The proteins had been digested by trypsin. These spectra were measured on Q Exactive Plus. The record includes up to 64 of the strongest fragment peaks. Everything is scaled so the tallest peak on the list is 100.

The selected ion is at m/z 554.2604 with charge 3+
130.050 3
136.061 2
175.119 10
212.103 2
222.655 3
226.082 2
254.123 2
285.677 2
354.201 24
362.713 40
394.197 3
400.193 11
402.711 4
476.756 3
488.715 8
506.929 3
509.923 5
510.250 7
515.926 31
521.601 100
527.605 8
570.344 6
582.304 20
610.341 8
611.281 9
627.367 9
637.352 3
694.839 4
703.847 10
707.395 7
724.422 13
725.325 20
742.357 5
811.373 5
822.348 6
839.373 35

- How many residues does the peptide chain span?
  14 amino acid residues.

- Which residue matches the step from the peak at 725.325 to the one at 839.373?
  The gap amounts to 114.048; the matching residue is asparagine (N) at residue mass 114.043.

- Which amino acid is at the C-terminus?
  Arginine, written R.

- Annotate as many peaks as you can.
  - y1 +R, 175.12
- y3^2 +LR, 222.66
- b1 +(ac)-S, 130.05
- b3 +NR, 400.19
- b5 +PN, 611.28
- b6 +N, 725.33
- b7 +N, 839.37
- y5-H3PO4, 570.34
- y5-H3PO4^2, 285.68
- y6-H3PO4, 627.37
- y7-H3PO4, 724.42
- y7-H3PO4^2, 362.71
- y9-H3PO4^2, 476.76
- y11-H3PO4^2, 582.30
- b2-H2O, 226.08
- b7-NH3, 822.35
- b9-NH3^2, 488.72
- b13-H3PO4^2, 694.84
- a7, 811.37
- p-H3PO4^3, 521.60
- internal PN, 212.10

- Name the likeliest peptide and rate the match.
  - (ac)-SNRPNNNPGGS(ph)LRR (very strong)

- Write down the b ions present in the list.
  b1, b3, b5, b6 and b7.

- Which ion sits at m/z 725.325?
  mz=725.325; ion=b6; description=the first 6 residues (SNRPNN), charge 1+

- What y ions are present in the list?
  y1 and y3.